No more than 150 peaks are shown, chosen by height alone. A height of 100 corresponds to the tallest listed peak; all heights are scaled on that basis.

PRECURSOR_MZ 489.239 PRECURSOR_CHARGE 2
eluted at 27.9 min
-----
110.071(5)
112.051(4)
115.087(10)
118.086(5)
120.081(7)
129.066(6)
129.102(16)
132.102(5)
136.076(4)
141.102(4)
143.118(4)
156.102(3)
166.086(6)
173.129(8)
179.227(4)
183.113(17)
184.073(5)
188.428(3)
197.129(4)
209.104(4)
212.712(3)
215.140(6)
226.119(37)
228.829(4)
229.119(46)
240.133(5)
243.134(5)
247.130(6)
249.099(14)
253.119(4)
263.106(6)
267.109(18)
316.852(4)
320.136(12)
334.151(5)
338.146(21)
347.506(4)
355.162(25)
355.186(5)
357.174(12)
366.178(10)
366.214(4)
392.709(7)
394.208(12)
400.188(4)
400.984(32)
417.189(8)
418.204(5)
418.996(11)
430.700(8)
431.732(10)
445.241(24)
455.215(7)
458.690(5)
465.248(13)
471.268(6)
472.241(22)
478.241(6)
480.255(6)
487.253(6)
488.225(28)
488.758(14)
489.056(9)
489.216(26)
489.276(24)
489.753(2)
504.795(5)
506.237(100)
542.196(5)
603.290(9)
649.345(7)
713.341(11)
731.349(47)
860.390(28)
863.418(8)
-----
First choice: EHAPAPQEV
Est. probability: 0.99
Modifications: none
Chemical formula: C42H64N12O15
Theoretical neutral mass: 976.4614 Da
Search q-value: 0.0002
Protein match: Nuclear respiratory factor 1 (NRF1, Q16656)
Species: Homo sapiens
Order taken from the database: E1-H2, P4-A5
Fragment ions:
506.237,b5
731.349,b7
229.119,y2-H2O
226.119,int. PQ
860.390,b8
355.162,int. PQE
472.241,y4
338.146,b3
267.109,b2
249.099,b2-H2O
394.208,int. PAPQ
320.136,b3-H2O
357.174,y3-H2O
713.341,b7-H2O
366.178,b7 2+
603.290,b6
417.189,b4-H2O
430.700,b8 2+
455.215,y4-NH3
478.241,a5
247.130,y2
110.071,Imm-H
240.133,int. APA
118.086,y1
209.104,int. HA

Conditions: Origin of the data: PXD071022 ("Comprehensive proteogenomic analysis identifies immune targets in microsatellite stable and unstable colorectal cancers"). Organism of origin: Homo sapiens. Experimental condition: material: primary tumor tissue (colon); clinical group: colorectal adenocarcinoma; extract: HLA class I peptides (W6/32 immunoprecipitation). Peptides analyzed as is, no protease digest. The mass spectrometer was Orbitrap Ascend.